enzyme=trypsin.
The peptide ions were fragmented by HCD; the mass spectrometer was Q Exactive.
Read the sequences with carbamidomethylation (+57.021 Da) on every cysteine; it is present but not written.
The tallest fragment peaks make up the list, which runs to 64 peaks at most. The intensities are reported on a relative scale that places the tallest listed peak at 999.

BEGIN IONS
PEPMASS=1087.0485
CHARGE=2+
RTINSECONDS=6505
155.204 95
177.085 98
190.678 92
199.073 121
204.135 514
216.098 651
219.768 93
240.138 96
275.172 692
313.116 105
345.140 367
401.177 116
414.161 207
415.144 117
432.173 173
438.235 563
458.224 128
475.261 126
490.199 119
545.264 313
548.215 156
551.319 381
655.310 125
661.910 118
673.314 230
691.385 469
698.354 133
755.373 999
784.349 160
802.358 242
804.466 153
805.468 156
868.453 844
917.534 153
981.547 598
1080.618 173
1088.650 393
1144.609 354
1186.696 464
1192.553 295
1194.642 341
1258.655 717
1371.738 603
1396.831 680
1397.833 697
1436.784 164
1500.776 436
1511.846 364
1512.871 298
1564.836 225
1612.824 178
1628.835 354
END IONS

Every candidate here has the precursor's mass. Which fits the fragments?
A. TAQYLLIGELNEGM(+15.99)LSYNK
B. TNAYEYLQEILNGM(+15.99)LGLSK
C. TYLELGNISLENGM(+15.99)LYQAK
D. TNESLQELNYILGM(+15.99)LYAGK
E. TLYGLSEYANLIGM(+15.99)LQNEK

Answer: D, TNESLQELNYILGM(+15.99)LYAGK.

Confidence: 0.99
Assigned peaks:
| m/z | ion |
|---|---|
| 199.073 | b2-NH3+ |
| 204.135 | y2+ |
| 216.098 | b2+ |
| 275.172 | y3+ |
| 345.140 | b3+ |
| 414.161 | b4-H2O+ |
| 415.144 | b4-NH3+ |
| 432.173 | b4+ |
| 438.235 | y4+ |
| 458.224 | internal ESLQ |
| 545.264 | b5+ |
| 551.319 | y5+ |
| 655.310 | b6-H2O+ |
| 673.314 | b6+ |
| 698.354 | y6+ |
| 755.373 | y7+ |
| 784.349 | b7-H2O+ |
| 802.358 | b7+ |
| 804.466 | y8-CH4SO+ |
| 805.468 | y8-CH4SO+ isotope |
| 868.453 | y8+ |
| 981.547 | y9+ |
| 1144.609 | y10+ |
| 1192.553 | b10+ |
| 1258.655 | y11+ |
| 1371.738 | y12+ |
| 1436.784 | y13-CH4SO+ |
| 1500.776 | y13+ |
| 1564.836 | y14-CH4SO+ |
| 1628.835 | y14+ |